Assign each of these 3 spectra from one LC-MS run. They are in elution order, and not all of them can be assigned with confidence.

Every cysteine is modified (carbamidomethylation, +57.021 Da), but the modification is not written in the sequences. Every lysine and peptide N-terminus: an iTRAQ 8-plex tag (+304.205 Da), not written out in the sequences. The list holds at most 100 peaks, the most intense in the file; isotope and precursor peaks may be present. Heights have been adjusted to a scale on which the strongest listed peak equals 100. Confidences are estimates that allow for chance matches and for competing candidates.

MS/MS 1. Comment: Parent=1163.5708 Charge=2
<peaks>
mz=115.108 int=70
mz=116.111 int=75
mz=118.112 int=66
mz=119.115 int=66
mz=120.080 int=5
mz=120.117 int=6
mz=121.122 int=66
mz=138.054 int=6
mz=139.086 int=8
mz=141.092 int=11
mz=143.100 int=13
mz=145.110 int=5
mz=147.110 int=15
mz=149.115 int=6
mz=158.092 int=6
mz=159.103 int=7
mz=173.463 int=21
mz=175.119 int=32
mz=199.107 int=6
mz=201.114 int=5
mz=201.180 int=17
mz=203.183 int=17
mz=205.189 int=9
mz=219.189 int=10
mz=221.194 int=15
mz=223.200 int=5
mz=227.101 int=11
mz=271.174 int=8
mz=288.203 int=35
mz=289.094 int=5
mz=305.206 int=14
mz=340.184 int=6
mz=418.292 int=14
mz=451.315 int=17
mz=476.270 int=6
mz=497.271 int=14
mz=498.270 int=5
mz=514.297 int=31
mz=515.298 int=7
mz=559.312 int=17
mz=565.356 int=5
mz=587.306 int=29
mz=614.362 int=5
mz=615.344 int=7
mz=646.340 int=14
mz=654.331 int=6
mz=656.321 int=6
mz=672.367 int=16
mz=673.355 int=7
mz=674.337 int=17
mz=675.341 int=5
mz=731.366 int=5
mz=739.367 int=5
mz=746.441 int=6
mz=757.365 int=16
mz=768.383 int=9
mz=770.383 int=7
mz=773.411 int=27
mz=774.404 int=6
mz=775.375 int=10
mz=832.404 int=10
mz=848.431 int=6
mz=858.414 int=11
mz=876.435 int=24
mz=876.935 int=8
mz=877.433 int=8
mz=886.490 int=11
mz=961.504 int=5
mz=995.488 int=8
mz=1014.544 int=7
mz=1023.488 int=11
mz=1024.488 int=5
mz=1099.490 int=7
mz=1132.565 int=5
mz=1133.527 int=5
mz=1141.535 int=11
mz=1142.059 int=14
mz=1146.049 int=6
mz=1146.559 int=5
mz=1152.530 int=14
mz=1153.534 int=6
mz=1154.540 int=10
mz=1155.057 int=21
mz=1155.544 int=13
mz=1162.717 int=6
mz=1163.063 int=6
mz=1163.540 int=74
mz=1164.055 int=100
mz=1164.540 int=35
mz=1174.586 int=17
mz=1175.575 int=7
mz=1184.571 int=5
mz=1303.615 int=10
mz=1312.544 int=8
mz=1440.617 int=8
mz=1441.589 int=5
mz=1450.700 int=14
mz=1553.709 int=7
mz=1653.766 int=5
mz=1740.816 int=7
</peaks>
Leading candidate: NGQ(-17.03)STTFECQITGTPEIR
Posterior probability: 60%
Other candidates: N(-17.03)GQSTTFECQITGTPEIR [15%]
The site of the modification is ambiguous.
Peak identities for the leading candidate:
115.108,reporter
116.111,reporter
118.112,reporter
119.115,reporter
120.117,reporter
121.122,reporter
158.092,y1-NH3
175.119,y1
199.107,int TP
227.101,int PE
271.174,y2-NH3
288.203,y2
289.094,int CQ
340.184,int PEI
476.270,b2
497.271,y4-NH3
498.270,y4-NH3 iso1
514.297,y4
515.298,y4 iso1
559.312,a3
587.306,b3
615.344,y5
646.340,a4
656.321,b4-H2O
672.367,y6
674.337,b4
675.341,b4 iso1
757.365,b5-H2O
773.411,y7
775.375,b5
848.431,a6
858.414,b6-H2O
876.435,b6
877.433,b6 iso1
886.490,y8
1014.544,y9
1023.488,b7
1024.488,b7 iso1
1152.530,b8
1153.534,b8 iso1
1154.540,p-H2O++
1155.057,p-NH3++
1174.586,y10
1303.615,y11
1312.544,b9
1440.617,b10
1450.700,y12
1553.709,b11

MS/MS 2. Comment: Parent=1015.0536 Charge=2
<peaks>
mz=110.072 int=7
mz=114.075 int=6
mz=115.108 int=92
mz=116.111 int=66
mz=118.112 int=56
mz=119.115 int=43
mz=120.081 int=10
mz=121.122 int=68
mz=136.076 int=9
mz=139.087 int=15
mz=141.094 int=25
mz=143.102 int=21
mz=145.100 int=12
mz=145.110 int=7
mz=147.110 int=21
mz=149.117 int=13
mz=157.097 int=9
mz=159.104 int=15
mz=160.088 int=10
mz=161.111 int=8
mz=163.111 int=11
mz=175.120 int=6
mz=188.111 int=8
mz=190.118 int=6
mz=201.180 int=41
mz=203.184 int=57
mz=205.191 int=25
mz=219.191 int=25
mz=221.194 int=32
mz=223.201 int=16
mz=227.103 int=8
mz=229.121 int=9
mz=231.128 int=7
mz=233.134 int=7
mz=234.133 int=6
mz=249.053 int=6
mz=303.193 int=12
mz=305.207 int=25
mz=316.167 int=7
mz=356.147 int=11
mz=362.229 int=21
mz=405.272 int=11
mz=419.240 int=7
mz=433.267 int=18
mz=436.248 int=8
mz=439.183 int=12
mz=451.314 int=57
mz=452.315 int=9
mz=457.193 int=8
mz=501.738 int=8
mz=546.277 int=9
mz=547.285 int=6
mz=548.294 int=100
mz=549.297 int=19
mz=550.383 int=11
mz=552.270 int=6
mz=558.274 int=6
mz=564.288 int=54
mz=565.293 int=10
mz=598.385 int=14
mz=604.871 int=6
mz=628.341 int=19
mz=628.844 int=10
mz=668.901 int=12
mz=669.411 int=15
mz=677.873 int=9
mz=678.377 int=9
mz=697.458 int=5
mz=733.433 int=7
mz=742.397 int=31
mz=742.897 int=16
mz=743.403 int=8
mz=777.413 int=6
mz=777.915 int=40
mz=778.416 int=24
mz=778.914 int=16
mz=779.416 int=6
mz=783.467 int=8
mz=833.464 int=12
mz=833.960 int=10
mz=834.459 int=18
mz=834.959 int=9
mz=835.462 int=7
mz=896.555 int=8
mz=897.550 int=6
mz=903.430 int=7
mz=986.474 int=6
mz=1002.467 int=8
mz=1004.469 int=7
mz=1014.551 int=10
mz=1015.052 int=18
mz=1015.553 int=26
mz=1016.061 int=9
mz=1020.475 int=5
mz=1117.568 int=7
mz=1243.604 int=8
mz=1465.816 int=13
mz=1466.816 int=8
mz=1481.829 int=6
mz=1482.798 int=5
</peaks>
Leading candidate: GADP(+15.99)EETILNAFK
Posterior probability: 60%
Peak identities:
115.108,reporter
116.111,reporter
118.112,reporter
119.115,reporter
121.122,reporter
362.229,b1
405.272,a2
433.267,b2
451.314,y1
452.315,y1 iso1
548.294,b3
549.297,b3 iso1
598.385,y2
669.411,y3
783.467,y4
834.459,y12++
834.959,y12++ iso1
835.462,y12++ iso2
896.555,y5
1002.467,b7-H2O
1015.052,p++
1015.553,p++ iso1
1016.061,p++ iso2
1020.475,b7
1481.829,y10

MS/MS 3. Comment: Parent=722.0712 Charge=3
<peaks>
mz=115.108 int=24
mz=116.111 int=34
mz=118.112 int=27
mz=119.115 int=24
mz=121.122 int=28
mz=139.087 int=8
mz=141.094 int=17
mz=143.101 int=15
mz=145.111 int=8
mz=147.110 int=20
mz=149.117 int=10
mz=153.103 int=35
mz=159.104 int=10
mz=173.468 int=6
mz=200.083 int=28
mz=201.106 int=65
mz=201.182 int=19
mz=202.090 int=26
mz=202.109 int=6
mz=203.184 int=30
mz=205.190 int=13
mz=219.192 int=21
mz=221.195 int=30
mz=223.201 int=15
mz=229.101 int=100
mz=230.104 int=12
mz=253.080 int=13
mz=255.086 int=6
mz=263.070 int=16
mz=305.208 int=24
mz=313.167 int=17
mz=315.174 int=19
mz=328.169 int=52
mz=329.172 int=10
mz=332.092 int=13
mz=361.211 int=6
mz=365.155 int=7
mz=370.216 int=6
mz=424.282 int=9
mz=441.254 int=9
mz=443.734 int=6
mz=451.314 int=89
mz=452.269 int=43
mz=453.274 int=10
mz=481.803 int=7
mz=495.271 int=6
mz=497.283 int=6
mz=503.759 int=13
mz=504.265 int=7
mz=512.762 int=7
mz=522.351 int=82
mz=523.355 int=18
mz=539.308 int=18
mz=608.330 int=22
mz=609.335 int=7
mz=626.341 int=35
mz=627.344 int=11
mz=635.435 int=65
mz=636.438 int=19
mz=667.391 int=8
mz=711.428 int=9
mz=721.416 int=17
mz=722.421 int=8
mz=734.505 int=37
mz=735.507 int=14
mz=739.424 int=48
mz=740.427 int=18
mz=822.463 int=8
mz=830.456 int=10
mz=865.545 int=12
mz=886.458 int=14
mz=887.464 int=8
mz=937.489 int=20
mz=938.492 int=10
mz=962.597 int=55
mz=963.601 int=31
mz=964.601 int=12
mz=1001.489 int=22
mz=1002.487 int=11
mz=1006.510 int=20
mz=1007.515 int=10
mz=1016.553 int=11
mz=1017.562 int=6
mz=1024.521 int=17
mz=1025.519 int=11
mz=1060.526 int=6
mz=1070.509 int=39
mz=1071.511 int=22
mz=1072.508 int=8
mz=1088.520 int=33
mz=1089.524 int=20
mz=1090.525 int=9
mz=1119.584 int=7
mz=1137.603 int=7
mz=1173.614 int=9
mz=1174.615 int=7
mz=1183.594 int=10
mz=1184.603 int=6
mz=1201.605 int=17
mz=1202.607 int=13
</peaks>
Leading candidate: FSSLM(+15.99)DSIPMVLAK with an M+1 precursor
Posterior probability: 99%
Monoisotopic mass: 2162.1941 Da | Share of listed intensity explained: 58%
Peak identities:
115.108,reporter
116.111,reporter
118.112,reporter
119.115,reporter
121.122,reporter
328.169,int PMV
329.172,int PMV iso1
424.282,a1
451.314,y1
481.803,y6++
522.351,y2
523.355,y2 iso1
539.308,b2
608.330,b3-H2O
609.335,b3-H2O iso1
626.341,b3
627.344,b3 iso1
635.435,y3
636.438,y3 iso1
711.428,a4
734.505,y4
735.507,y4 iso1
739.424,b4
740.427,b4 iso1
822.463,b5-CH4SO
865.545,y5
886.458,b5
887.464,b5 iso1
937.489,b6-CH4SO
938.492,b6-CH4SO iso1
962.597,y6
963.601,y6 iso1
964.601,y6 iso2
1001.489,b6
1002.487,b6 iso1
1024.521,b7-CH4SO
1025.519,b7-CH4SO iso1
1060.526,a7
1070.509,b7-H2O
1071.511,b7-H2O iso1
1072.508,b7-H2O iso2
1088.520,b7
1089.524,b7 iso1
1090.525,b7 iso2
1137.603,b8-CH4SO
1173.614,a8
1174.615,a8 iso1
1183.594,b8-H2O
1184.603,b8-H2O iso1
1201.605,b8
1202.607,b8 iso1

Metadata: Sample: Sus scrofa domesticus. Weaned piglets were fed a control diet (1.31% lysine), a lysine-deficient diet (0.83%), or a lysine-deficient diet followed by rescue with the control level, to test whether satellite cells and the mTORC1 pathway mediate lysine-driven muscle growth. Longissimus dorsi muscle from day 28 was analysed by 8-plex iTRAQ proteomics, with the three diet groups multiplexed in each run. The sample was digested using trypsin. Instrument: Orbitrap Fusion, HCD.